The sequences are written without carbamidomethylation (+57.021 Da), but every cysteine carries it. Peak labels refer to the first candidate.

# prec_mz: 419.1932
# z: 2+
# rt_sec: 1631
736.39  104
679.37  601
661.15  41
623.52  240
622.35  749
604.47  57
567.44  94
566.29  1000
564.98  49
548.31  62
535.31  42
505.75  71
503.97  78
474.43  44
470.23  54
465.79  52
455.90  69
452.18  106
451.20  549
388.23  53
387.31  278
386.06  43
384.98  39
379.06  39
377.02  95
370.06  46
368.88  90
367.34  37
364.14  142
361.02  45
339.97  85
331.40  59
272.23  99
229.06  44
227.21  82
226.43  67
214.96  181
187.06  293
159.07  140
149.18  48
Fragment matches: y3 at 364.14; y4 at 451.20; y5 at 566.29; y6 at 679.37; y7 at 736.39; y7²⁺ at 368.88; b2 at 159.07; b3 at 272.23; b4 at 387.31; b5 at 474.43; y5-H2O at 548.31; b4 M+1 at 388.23; y4 M+1 at 452.18; y5 M+1 at 567.44
Sequence: TGLN[+0.9840]SGCK
Est. probability: 99%
PTMs: deamidation on N4 | Chemical formula: C32H56N10O14S | Precursor error: +2.4 ppm | Share of listed intensity explained: 55% | Species: Bos taurus | Precursor neutral mass: 836.372 Da | Residues whose order the peaks leave open: G6-K8

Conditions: Organism of origin: Bos taurus. Sample details: material: brain cortex; health: healthy; treatment: adult (7-12 years). Proteins were proteolysed with trypsin. The peptide ions were fragmented by CID; the mass spectrometer was LTQ Orbitrap. Fragment masses are of low resolution, good to about 0.5 m/z.